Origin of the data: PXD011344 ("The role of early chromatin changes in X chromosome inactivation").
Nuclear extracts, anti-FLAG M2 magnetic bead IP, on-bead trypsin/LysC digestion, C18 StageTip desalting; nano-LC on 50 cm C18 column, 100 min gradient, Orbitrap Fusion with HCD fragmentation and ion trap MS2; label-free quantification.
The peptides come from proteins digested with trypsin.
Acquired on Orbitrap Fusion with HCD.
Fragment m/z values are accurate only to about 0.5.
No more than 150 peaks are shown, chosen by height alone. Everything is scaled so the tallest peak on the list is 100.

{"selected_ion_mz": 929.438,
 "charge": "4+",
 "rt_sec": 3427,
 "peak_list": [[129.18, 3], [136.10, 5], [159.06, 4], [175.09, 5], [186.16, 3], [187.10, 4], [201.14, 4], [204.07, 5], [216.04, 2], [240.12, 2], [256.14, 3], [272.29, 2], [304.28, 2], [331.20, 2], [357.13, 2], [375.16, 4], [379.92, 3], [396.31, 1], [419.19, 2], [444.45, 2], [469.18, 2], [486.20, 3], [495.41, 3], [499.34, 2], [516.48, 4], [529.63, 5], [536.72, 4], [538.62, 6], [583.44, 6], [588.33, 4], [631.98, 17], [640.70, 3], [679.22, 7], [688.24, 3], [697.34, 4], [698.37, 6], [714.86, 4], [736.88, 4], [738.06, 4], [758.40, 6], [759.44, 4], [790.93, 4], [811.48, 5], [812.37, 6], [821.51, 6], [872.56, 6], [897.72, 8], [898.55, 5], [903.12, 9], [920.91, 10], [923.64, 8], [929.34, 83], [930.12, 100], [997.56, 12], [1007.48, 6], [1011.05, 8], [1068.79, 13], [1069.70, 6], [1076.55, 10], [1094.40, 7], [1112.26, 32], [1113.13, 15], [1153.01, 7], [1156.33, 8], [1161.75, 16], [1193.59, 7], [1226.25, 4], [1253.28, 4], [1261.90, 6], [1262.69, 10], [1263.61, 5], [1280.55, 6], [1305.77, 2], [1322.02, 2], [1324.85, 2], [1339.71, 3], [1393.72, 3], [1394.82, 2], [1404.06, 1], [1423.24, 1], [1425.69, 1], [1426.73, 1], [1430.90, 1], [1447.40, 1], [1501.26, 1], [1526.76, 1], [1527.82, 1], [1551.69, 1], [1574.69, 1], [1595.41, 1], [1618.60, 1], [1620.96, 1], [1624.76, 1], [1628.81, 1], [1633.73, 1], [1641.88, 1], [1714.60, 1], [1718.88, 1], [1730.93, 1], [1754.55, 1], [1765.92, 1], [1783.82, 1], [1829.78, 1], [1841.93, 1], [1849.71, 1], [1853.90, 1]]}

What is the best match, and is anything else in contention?
1) TTDRSEESTSVSLVSDTDYDTQNSVSVLDAHTVR (confidence 0.99)

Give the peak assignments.
136.10 = imm(Y) | 175.09 = y1 | 256.14 = y2-H2O | 357.13 = y3-H2O | 375.16 = y3 | 499.34 = y9++ | 583.44 = y5 | 631.98 = b12-H2O++ | 697.34 = b13++ | 698.37 = y6 | 811.48 = y7 | 821.51 = y15++ | 903.12 = y16++ | 997.56 = y9 | 1007.48 = b9 | 1011.05 = y18++ | 1068.79 = y19++ | 1076.55 = b10-H2O | 1094.40 = b10 | 1112.26 = y20++ | 1161.75 = y21++ | 1193.59 = b11 | 1261.90 = y23++ | 1262.69 = b12-H2O | 1280.55 = b12 | 1393.72 = b13 | 1394.82 = b13 iso1 | 1425.69 = y13 | 1426.73 = y13 iso1 | 1641.88 = y15

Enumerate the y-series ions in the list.
y1, y3, y5, y6, y7, y9, y13, y15, y16, y18, y19, y20, y21 and y23.

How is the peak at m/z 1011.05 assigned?
At m/z 1011.05 the ion is y18++, which denotes the last 18 residues (TDYDTQNSVSVLDAHTVR), charge 2+.

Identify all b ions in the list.
b9, b10, b11, b12 and b13.

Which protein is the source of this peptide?
Breast cancer type 1 susceptibility protein homolog (Brca1, P48754), residues 751 to 784.